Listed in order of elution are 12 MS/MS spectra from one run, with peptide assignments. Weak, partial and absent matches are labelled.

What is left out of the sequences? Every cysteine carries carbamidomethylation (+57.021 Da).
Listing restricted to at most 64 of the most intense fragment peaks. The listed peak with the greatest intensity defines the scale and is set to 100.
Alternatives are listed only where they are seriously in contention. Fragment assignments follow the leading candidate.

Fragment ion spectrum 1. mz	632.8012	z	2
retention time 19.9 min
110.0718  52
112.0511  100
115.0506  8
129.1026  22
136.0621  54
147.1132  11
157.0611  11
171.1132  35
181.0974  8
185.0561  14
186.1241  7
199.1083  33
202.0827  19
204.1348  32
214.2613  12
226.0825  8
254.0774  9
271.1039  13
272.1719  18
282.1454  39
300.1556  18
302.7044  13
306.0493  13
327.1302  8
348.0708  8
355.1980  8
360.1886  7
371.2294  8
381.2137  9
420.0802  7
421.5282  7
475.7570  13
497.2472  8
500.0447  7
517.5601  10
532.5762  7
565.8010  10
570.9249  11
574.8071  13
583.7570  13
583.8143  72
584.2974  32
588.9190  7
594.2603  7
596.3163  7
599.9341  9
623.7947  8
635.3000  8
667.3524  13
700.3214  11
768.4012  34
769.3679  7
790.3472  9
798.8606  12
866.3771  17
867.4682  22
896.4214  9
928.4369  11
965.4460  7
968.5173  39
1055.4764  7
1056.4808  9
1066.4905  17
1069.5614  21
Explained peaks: imm. H at 110.07 | y1-18 at 129.10 | y1 at 147.11 | a2 at 171.11 | b2-18 at 181.10 | b2 at 199.11 | b3-18 at 282.15 | b3 at 300.16 | y4-98 at 360.19 | int. VTAV at 371.23 | b4-18 at 381.21 | y5-98 at 497.25 | parent-98^2 at 583.81 | y6-98 at 596.32 | parent-18^2 at 623.79 | y7-98 at 667.35 | y8-98 at 768.40 | y8 at 866.38 | y9-98 at 867.47 | y9 at 965.45 | y10-98 at 968.52 | y10 at 1066.49 | y11-98 at 1069.56
Best match: PTTVTAVHSGS[+79.9663]K, probability 55%; or PTTVTAVHS[+79.9663]GSK, probability 40%
The fragments leave the site open.
Protein: Calcium/calmodulin-dependent protein kinase type 1D (CAMK1D, Q8IU85)
Protein's organism: Homo sapiens
Precursor neutral mass: 1263.588 Da

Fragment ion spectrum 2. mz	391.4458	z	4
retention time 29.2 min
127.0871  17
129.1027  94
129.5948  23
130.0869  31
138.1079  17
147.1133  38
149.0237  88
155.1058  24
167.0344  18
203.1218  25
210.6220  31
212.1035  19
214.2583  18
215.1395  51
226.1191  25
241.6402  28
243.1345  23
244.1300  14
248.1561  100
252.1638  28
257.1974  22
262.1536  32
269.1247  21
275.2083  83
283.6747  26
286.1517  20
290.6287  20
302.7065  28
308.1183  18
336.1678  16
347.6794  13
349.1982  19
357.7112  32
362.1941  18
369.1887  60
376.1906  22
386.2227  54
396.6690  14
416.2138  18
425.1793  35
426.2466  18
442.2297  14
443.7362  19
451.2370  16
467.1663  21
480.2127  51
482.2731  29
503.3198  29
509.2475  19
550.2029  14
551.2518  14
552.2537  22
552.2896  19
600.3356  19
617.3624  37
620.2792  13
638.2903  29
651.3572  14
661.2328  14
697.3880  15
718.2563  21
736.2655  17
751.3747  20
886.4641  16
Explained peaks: y1-18 at 129.10 | y2-17^2 at 129.59 | y1-17 at 130.09 | y2^2 at 138.11 | y1 at 147.11 | int. PN at 212.10 | a2 at 215.14 | b4-98^2 at 241.64 | b2 at 243.13 | int. DK at 244.13 | y4^2 at 252.16 | y2-18 at 257.20 | int. GPN at 269.12 | y2 at 275.21 | int. ER at 286.15 | b4^2 at 290.63 | b6-98^2 at 347.68 | y6-17^2 at 349.20 | y6^2 at 357.71 | b7-98^2 at 376.19 | y7^2 at 386.22 | b6^2 at 396.67 | b7^2 at 425.18 | y8^2 at 443.74 | int. ERT[+79.9663] at 467.17 | b4-98 at 482.27 | y4 at 503.32 | int. RT[+79.9663]PN[+0.9840] at 550.20 | y5-17 at 600.34 | y5 at 617.36 | y6-17 at 697.39 | b7-98 at 751.37 | y8 at 886.46
Best match: LERT[+79.9663]PN[+0.9840]GPNIDKK, probability 90%
Protein: Heat shock protein 105 kDa (HSPH1, Q92598)
Protein's organism: Homo sapiens
Precursor neutral mass: 1561.754 Da

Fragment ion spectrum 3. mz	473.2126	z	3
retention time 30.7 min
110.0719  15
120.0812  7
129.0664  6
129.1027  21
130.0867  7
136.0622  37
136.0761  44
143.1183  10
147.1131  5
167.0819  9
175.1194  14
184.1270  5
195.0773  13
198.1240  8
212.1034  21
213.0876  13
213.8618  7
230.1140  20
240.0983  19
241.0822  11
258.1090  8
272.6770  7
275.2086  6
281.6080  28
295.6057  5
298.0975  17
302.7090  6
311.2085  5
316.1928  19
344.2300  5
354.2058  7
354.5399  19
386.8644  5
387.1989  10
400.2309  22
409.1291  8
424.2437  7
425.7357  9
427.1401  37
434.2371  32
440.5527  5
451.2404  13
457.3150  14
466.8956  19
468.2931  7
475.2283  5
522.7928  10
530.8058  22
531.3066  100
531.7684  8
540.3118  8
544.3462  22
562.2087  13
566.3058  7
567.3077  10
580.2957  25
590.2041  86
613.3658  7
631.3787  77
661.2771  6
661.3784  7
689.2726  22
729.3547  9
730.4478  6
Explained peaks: imm. H at 110.07 | y1-18 at 129.10 | y1-17 at 130.09 | imm. Y at 136.08 | y1 at 147.11 | y5-98^2 at 272.68 | y2 at 275.21 | b4^2 at 295.61 | b2 at 298.10 | y6-98^2 at 316.19 | y3-98 at 344.23 | b3-18 at 409.13 | b3 at 427.14 | parent-98^3 at 440.55 | y4-98 at 457.32 | y5-98 at 544.35 | a4 at 562.21 | b4 at 590.20 | y6-98 at 631.38 | a5 at 661.28 | b5 at 689.27 | y6 at 729.35 | y7-98 at 730.45
Best match: HCEYVSSLS[+79.9663]KK, probability 95%
Protein: V-type proton ATPase subunit S1 (ATP6AP1, Q15904)
Protein's organism: Homo sapiens
Precursor neutral mass: 1416.616 Da
Cleavage: one end was not made by the enzyme

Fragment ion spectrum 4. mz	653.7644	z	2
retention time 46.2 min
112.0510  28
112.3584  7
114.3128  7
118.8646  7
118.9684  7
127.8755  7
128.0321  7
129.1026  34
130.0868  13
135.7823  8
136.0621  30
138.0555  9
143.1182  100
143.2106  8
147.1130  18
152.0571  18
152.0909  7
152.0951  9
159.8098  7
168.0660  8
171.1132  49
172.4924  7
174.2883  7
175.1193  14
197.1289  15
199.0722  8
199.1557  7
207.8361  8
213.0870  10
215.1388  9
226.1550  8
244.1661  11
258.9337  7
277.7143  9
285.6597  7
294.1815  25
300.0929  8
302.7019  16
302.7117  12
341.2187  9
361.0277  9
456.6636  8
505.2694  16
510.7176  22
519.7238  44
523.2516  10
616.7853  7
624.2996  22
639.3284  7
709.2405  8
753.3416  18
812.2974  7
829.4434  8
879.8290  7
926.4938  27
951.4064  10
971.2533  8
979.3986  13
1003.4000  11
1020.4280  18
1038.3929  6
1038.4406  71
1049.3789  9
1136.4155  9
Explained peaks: y1-18 at 129.10 | y1-17 at 130.09 | a2 at 143.12 | y1 at 147.11 | b2 at 171.11 | y2 at 294.18 | y9-98^2 at 519.72 | y4 at 523.25 | y5 at 624.30 | y6 at 753.34 | y8-98 at 951.41 | y9-98 at 1038.44 | y8 at 1049.38 | y9 at 1136.42
Best match: AVSS[+79.9663]EETNDFK, probability 98%
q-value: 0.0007
Protein: Osteopontin (SPP1, P10451)
Protein's organism: Homo sapiens
Precursor neutral mass: 1305.514 Da
Cleavage: one end was not made by the enzyme

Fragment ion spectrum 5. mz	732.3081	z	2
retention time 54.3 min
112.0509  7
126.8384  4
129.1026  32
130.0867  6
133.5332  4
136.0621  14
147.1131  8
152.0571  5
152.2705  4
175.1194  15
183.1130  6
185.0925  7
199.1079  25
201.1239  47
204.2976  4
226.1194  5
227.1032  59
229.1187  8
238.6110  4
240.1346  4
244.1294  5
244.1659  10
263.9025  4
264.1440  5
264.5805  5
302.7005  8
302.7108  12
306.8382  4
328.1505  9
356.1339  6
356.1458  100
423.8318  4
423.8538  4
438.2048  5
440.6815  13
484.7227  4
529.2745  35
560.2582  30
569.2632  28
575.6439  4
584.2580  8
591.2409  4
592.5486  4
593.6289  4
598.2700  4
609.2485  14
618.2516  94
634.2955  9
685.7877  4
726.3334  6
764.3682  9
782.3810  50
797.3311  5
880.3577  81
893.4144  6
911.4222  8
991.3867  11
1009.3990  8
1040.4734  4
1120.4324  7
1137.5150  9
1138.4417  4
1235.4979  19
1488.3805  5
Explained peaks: y1 at 175.12 | int. PS at 185.09 | int. PE-28 at 199.11 | a2 at 201.12 | int. PQ at 226.12 | int. PE at 227.10 | b2 at 229.12 | int. PEE at 356.15 | y7^2 at 440.68 | y4 at 529.27 | y10-98^2 at 569.26 | b5 at 584.26 | y10-18^2 at 609.25 | y10^2 at 618.25 | y7-98 at 782.38 | y7 at 880.36 | y8-98 at 911.42 | y8-18 at 991.39 | y8 at 1009.40 | y9-98 at 1040.47 | y9-18 at 1120.43 | y10-98 at 1137.52 | y9 at 1138.44 | y10 at 1235.50
Best match: DLPEEPSS[+79.9663]PQER, probability 85%; or DLPEEPS[+79.9663]SPQER, probability 15%
The fragments leave the site open.
Protein: Microtubule-associated protein 2 (MAP2, P11137)
Protein's organism: Homo sapiens
Precursor neutral mass: 1462.602 Da
Cleavage: one end was not made by the enzyme

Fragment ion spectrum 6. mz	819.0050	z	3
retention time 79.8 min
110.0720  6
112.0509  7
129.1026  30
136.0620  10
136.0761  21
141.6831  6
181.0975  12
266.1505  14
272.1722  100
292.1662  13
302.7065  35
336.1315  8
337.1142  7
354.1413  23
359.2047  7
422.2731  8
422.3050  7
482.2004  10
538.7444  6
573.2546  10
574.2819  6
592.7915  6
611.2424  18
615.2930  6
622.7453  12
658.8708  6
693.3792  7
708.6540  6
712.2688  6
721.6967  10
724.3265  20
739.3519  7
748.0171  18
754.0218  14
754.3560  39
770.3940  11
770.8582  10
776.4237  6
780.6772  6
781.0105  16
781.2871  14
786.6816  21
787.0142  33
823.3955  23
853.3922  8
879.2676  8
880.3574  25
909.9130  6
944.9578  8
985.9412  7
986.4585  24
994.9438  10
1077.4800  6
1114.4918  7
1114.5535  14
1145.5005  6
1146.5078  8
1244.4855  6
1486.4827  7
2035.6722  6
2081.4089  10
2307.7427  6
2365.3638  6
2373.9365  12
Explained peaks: imm. H at 110.07 | imm. Y at 136.08 | y2 at 272.17 | b3-18 at 336.13 | b3 at 354.14 | b5 at 482.20 | y10-98^2 at 538.74 | b6 at 611.24 | y6 at 712.27 | b7 at 724.33 | y7-98 at 781.29 | b8 at 823.40 | y7 at 879.27 | y8-98 at 880.36 | b9 at 986.46 | b10 at 1114.55
Best match: TDHGAEIVYKS[+79.9663]PVVS[+79.9663]GDTS[+79.9663]PR, probability 65%; or TDHGAEIVYKS[+79.9663]PVVS[+79.9663]GDT[+79.9663]SPR, probability 30%
The fragments leave the site open.
Protein: Microtubule-associated protein tau (MAPT, P10636)
Protein's organism: Homo sapiens
Precursor neutral mass: 2453.993 Da

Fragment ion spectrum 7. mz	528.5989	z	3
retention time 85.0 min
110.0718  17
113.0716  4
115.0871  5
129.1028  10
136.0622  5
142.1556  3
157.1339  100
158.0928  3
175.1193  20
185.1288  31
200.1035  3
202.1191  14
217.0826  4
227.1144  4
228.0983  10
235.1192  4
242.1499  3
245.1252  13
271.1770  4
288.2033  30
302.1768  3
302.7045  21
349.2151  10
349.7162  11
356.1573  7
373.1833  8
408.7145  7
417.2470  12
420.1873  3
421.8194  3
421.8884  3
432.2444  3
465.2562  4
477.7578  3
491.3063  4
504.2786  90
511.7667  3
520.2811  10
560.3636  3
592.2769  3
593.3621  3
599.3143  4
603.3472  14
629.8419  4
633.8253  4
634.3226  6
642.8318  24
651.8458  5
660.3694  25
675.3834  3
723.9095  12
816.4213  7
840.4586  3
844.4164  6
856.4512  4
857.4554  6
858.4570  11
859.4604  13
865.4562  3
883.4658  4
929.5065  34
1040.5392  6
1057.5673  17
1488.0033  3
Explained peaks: a2 at 157.13 | y1-17 at 158.09 | y1 at 175.12 | b2 at 185.13 | int. SE at 217.08 | int. QL at 242.15 | y2-17 at 271.18 | y2 at 288.20 | y5^2 at 302.18 | y8-98^2 at 408.71 | y3 at 417.25 | y9-98^2 at 465.26 | y4 at 504.28 | b12-98^2 at 599.31 | y5 at 603.35 | y6 at 660.37 | y8-98 at 816.42 | y9-98 at 929.51 | y10-98 at 1057.57
Best match: ALSRQLS[+79.9663]SGVSEIR selected as M+1, probability 60%; or ALSRQLSS[+79.9663]GVSEIR selected as M+1, probability 20%
The fragments leave the site open.
Precursor neutral mass: 1582.775 Da (M+1 peak)

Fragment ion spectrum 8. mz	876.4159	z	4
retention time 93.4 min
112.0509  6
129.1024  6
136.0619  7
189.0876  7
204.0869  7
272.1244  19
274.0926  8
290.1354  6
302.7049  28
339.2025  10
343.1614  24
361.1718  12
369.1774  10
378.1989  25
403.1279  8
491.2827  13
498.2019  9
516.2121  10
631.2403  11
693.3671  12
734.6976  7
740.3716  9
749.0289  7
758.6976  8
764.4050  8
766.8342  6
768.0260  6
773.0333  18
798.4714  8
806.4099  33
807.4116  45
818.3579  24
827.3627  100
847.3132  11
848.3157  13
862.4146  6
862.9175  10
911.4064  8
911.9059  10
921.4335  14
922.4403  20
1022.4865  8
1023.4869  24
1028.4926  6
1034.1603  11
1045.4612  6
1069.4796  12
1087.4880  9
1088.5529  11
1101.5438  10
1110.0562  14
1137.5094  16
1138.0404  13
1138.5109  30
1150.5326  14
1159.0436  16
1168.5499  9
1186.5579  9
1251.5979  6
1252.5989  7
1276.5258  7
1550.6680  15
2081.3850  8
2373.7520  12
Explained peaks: b2 at 189.09 | b3-18 at 272.12 | b3 at 290.14 | b4-18 at 343.16 | b4 at 361.17 | int. PSSP at 369.18 | y6 at 693.37 | y7 at 764.41 | y21^3 at 773.03 | y17-98^2 at 862.41 | y17-98^2 13C at 862.92 | y17^2 at 911.41 | y17^2 13C at 911.91 | y19-17^2 at 1045.46 | b12-18 at 1069.48 | b12 at 1087.49 | y21-98^2 at 1110.06 | y21-17^2 at 1150.53 | y21^2 at 1159.04 | b13-18 at 1168.55 | b13 at 1186.56
Best match: TSTAPSSPGVDSVPLQ[+0.9840]RT[+79.9663]GSQHGPQNAAAATFQR, probability 30%; or TSTAPSSPGVDSVPLQRT[+79.9663]GSQHGPQN[+0.9840]AAAATFQR, probability 20%; or TSTAPSSPGVDSVPLQRT[+79.9663]GSQ[+0.9840]HGPQNAAAATFQR, probability 5%
Precursor neutral mass: 3501.634 Da

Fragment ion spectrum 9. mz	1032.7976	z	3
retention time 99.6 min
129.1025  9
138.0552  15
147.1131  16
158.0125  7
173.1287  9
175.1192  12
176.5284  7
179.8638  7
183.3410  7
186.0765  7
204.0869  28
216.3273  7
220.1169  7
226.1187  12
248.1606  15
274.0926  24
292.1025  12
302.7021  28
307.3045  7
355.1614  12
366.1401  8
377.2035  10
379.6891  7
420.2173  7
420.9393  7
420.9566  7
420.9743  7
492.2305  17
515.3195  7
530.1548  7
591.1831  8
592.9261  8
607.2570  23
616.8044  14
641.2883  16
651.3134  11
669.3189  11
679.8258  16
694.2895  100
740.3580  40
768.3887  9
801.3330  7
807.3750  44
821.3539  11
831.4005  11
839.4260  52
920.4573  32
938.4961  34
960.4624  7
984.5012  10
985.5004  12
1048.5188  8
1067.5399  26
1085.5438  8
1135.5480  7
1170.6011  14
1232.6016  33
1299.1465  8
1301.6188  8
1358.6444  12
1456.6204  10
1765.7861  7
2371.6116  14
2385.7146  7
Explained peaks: y1-18 at 129.10 | y1 at 147.11 | int. PQ at 226.12 | y2 at 248.16 | int. PQE at 355.16 | y3 at 377.20 | y4 at 492.23 | y5 at 607.26 | y11^2 at 616.80 | b6 at 641.29 | y12-98^2 at 651.31 | int. PQESQV at 669.32 | y13-98^2 at 679.83 | y6 at 694.29 | b7 at 740.36 | y7 at 807.38 | y15^2 at 821.35 | b8 at 839.43 | y8 at 920.46 | b9 at 938.50 | y9 at 1048.52 | b10 at 1067.54 | y10 at 1135.55 | y11 at 1232.60 | y12-98 at 1301.62 | y13-98 at 1358.64 | y13 at 1456.62 | b19-98 at 1765.79
Best match: APQESQVVVEGGSGEGQGS[+79.9663]PSQLLSDDETK selected as M+1, probability 99%
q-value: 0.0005
Protein: TBC1 domain family member 9B (TBC1D9B, Q66K14)
Protein's organism: Homo sapiens
Precursor neutral mass: 3095.371 Da (M+1 peak)

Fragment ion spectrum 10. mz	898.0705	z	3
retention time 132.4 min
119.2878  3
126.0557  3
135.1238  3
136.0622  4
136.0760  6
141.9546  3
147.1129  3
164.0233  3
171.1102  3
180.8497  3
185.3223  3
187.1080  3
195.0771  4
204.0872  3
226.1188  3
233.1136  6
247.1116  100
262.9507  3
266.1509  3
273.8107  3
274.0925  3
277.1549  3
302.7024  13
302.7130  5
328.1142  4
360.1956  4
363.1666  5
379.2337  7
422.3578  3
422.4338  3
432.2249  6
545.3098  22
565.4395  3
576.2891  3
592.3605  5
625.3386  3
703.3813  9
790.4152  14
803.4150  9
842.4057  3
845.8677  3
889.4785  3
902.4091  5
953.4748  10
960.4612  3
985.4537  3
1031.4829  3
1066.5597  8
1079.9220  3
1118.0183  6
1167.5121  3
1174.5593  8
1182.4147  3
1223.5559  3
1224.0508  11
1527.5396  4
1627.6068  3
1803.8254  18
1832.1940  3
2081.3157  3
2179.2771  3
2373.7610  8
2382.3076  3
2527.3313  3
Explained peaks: y2 at 247.11 | int. PPA at 266.15 | y3 at 360.20 | int. PPAL at 379.23 | b5 at 576.29 | y6 at 625.34 | b8 at 803.42 | b16^2 at 845.87 | b17^2 at 902.41 | b19-98^2 at 985.45 | b22-98^2 at 1118.02 | b23-98^2 at 1174.56 | b23^2 at 1223.56 | b17 at 1803.83
Best match: HSHTIGGLPESDDQSELPS[+79.9663]PPALPM, probability 90%
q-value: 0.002
Protein: Neuron navigator 1 (NAV1, Q8NEY1)
Protein's organism: Homo sapiens
Precursor neutral mass: 2691.190 Da
Cleavage: one end was not made by the enzyme

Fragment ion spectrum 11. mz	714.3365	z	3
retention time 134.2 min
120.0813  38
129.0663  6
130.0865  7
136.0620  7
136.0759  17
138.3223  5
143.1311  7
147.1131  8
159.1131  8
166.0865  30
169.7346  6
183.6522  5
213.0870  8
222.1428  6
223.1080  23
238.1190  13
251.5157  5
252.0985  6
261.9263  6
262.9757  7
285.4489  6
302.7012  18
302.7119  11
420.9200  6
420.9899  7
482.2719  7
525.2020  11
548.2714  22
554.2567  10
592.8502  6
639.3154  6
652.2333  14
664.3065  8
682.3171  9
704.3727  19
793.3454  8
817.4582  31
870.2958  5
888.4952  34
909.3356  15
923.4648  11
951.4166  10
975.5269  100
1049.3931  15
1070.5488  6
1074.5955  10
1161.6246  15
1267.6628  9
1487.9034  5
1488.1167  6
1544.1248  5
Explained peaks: imm. F at 120.08 | int. GA at 129.07 | y1 at 166.09 | int. PD at 213.09 | y2 at 223.11 | int. LRPD at 482.27 | y5 at 548.27 | b6-98 at 554.26 | b6 at 652.23 | b8-98 at 682.32 | y6 at 704.37 | y7 at 817.46 | y8 at 888.50 | b9 at 909.34 | y9 at 975.53 | b11-18 at 1049.39 | y10 at 1074.60 | y11 at 1161.62
Best match: TSS[+79.9663]PAQGAEASVSALRPDLGF, probability 60%; or TS[+79.9663]SPAQGAEASVSALRPDLGF, probability 20%; or T[+79.9663]SSPAQGAEASVSALRPDLGF, probability 15%
The fragments leave the site open.
Protein: Plasmolipin (PLLP, Q9Y342)
Protein's organism: Homo sapiens
Precursor neutral mass: 2139.988 Da

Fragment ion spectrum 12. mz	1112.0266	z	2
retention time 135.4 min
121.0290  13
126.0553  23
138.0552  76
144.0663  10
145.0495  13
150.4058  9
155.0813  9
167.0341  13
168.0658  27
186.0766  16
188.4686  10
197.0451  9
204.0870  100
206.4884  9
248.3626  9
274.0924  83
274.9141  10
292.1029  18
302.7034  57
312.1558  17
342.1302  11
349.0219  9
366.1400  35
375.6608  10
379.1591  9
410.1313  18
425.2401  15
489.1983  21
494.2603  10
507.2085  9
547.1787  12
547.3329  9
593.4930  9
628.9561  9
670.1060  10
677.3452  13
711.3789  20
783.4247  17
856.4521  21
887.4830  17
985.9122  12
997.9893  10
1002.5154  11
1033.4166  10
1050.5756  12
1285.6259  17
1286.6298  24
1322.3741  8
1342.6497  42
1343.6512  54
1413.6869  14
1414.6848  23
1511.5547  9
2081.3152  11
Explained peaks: b3-98 at 312.16 | b3 at 410.13 | b4-98 at 425.24 | y7 at 677.35 | b8-98 at 783.42 | y9 at 887.48 | y10 at 1002.52 | y13 at 1285.63 | y13 13C at 1286.63 | y14 at 1342.65 | y14 13C at 1343.65 | y15 at 1413.69 | y15 13C at 1414.68
Best match: S[+79.9663]LELSSLAGPGEDPLSADSLGK, probability 90%
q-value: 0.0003
Protein: Phosphatidylinositol-3,5-bisphosphate 3-phosphatase MTMR3 (MTMR3, Q13615)
Protein's organism: Homo sapiens
Precursor neutral mass: 2222.039 Da

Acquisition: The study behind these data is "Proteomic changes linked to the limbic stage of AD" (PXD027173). Biological source: Homo sapiens. Cryostat sections lysed in SDS/DTT, alkylated, ethanol precipitated; lysines chemically acetylated with NAS-d3 for global/acetylome, or Fe(III)-IMAC phosphopeptide enrichment; tryptic digestion; nanoLC C18 on Q Exactive HF-X, top20 or top15 DDA. Enzymatic digestion was performed using trypsin. Fragmented by HCD.